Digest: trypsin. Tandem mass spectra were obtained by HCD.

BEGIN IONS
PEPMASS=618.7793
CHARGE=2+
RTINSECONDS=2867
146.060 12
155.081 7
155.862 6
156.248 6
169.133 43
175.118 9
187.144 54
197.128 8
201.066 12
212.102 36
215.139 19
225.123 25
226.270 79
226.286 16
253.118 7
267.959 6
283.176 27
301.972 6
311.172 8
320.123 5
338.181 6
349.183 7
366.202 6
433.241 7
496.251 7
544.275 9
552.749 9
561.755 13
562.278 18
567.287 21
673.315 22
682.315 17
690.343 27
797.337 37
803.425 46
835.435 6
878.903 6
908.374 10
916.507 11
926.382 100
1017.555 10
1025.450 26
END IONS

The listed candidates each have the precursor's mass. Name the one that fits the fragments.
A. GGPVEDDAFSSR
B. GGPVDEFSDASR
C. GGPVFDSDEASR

A, peptide GGPVEDDAFSSR. The counts of b and y ions that match are 11 for A, 7 for B and 6 for C.

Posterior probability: 99%
Peak assignments:
175.118  y1
349.183  y3
496.251  y4
567.287  y5
682.315  y6
797.337  y7
926.382  y8
1025.450  y9
561.755  y10(2+)
212.102  b3
311.172  b4
908.374  y8-H2O
552.749  y10-H2O(2+)
283.176  a4